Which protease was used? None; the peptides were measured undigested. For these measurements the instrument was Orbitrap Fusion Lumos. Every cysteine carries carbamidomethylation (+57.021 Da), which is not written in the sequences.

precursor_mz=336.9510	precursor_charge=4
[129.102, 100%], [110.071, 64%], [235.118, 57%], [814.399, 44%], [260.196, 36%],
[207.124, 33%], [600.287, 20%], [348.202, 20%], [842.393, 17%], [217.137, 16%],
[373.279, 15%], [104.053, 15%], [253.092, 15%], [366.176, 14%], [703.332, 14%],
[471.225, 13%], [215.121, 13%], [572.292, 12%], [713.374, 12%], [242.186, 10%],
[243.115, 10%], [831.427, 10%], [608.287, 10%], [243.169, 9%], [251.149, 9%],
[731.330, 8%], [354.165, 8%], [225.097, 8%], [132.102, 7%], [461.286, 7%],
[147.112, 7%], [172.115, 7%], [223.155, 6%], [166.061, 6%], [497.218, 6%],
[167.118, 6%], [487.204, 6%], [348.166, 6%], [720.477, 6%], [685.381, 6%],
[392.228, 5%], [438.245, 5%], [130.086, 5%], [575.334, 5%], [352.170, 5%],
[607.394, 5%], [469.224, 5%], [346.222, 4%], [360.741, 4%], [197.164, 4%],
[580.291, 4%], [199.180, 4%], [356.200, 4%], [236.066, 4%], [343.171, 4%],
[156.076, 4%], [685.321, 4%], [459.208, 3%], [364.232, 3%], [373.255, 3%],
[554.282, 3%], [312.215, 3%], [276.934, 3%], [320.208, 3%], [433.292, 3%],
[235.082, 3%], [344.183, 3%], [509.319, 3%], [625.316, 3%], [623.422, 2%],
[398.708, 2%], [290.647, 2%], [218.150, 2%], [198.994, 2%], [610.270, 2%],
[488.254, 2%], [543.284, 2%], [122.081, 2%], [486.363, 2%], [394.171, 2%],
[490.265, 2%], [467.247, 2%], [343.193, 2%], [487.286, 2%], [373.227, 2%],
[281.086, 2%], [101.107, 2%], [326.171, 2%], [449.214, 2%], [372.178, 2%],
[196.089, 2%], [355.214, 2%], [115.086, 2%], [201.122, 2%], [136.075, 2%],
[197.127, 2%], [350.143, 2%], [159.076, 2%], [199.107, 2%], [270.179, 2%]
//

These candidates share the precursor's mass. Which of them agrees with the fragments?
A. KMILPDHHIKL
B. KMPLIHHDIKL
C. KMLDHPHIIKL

KMLDHPHIIKL, listed as C. Match counts for b and y ions: 4 for A, 3 for B and 11 for C.

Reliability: 99%
Assignments:
110.07 → immonium H
260.20 → y2
348.20 → internal PHI
842.39 → b7-NH3
373.28 → y3
104.05 → immonium M
366.18 → internal LDH
471.23 → b4-NH3
242.19 → y2-H2O
243.12 → b2-NH3
608.29 → b5-NH3
243.17 → y2-NH3
132.10 → y1
461.29 → internal PHII
497.22 → internal MLDH
487.20 → internal DHPH
720.48 → y6
360.74 → y6++
356.20 → b3-NH3
364.23 → internal HII
312.22 → y5++
625.32 → b5
623.42 → y5
488.25 → b4
486.36 → y4
373.23 → b3
101.11 → a1
372.18 → internal HPH
355.21 → b3-H2O
350.14 → internal DHP